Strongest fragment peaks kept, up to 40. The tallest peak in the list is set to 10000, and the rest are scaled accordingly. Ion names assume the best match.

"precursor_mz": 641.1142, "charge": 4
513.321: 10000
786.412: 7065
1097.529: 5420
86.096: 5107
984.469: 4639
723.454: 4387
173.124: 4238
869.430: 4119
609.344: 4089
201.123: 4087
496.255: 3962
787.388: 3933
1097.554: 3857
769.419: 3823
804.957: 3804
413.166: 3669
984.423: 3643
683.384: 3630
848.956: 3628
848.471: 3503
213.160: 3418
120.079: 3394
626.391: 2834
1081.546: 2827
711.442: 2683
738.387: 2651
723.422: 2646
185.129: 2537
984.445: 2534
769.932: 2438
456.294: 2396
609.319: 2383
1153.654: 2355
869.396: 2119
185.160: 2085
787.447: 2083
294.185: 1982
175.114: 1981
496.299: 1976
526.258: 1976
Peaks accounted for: 86.096 (imm(L/I)) | 213.160 (b_2+) | 456.294 (y_4+) | 513.321 (y_5+) | 626.391 (y_6+) | 683.384 (y_14++) | 723.454 (y_7+) | 769.419 (y_16++) | 804.957 (y_17++) | 848.471 (y_18++)
Assignment: LVTQPTLLSATAGRPSGSTPLGPLAR (0.90)
Mods: none; Elemental formula: C112H193N33O35; Mass error: -2.3 ppm; Matched intensity: 31%; Cleavages seen: 9 of 25; Source protein: AT-rich interactive domain-containing protein 3B (ARID3B, Q8IVW6); Protein's organism: Homo sapiens; Neutral mass: 2560.428 Da; Stretches of unproven order: L1-V2, T3-L8, T11-A12, G13-T19, P23-R26

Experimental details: The sample originates from Homo sapiens. Shotgun proteome profiling of a human induced pluripotent stem cell line using a long monolithic silica C18 column without prefractionation. Replicate injections were measured to build a protein database; no experimental comparison is designed. Experimental condition: material: induced pluripotent stem cells; strain: 32R1-P32. The proteins had been digested by trypsin. Measured on TripleTOF 5600.